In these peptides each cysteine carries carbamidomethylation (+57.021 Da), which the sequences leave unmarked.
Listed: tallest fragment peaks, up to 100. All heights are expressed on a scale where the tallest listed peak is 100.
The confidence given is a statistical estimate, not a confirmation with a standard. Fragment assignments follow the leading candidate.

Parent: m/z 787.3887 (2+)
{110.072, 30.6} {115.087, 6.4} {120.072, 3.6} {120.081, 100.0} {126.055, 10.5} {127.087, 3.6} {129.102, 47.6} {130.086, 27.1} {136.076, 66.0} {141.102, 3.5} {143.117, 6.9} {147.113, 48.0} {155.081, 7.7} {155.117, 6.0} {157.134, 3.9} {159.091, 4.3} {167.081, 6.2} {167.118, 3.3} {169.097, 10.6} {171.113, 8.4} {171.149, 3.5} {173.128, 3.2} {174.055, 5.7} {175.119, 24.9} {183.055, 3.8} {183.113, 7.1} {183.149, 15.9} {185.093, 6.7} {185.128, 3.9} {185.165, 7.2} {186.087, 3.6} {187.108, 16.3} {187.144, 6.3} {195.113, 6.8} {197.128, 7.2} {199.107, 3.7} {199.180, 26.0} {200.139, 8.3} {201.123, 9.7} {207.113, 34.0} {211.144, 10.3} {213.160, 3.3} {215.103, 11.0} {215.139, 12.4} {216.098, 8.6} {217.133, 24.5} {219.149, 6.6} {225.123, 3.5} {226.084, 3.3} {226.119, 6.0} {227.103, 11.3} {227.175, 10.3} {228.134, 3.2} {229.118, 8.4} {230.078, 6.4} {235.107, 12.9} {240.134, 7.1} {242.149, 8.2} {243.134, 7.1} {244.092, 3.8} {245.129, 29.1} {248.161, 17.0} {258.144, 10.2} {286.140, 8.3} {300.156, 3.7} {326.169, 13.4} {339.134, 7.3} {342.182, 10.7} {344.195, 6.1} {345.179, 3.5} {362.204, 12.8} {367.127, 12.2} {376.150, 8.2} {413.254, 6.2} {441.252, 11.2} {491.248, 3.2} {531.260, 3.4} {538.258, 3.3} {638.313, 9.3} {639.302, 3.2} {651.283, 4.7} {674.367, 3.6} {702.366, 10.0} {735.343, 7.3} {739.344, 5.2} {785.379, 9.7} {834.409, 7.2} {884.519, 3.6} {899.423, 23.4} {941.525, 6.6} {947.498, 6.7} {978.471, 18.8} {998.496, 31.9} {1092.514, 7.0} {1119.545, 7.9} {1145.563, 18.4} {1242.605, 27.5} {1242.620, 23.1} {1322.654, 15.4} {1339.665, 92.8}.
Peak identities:
147.113 → y1
248.161 → y2
362.204 → y3
491.248 → y4
638.313 → y5
785.379 → y6
899.423 → y7
998.496 → y8
1145.563 → y9
1242.620 → y10
1339.665 → y11
235.107 → b2
129.102 → y1-H2O
130.086 → y1-NH3
344.195 → y3-H2O
345.179 → y3-NH3
1322.654 → y11-NH3
207.113 → a2
167.118 → internal PP-CO
195.113 → internal PP
216.098 → internal NT
217.133 → internal PF-CO
226.084 → internal EN-H2O
244.092 → internal EN
245.129 → internal PF
342.182 → internal PPF
441.252 → internal PPFV
702.366 → internal PPFVNF
120.081 → imm(F)
136.076 → imm(Y)
Peptide call: AYPPFVNFFENTK [99%]
Modifications: none
Molecular formula: C77H104N16O20
Calculated mass: 1572.7613 Da
Mass error: +1.0 ppm
Intensity explained: 55%
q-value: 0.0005
Stretches of unproven order: A1-Y2

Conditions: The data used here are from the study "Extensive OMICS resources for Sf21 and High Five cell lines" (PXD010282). Species in the dataset: Spodoptera frugiperda and Trichoplusia ni. Experimental condition: strain: Sf21; material: cells; extract: tryptic peptides, high pH reversed-phase prefractionated; method: MaxQuant Andromeda peak list, HCD FTMS. Protease for the digest: trypsin. Note that fragments of known charge are reported as if singly charged.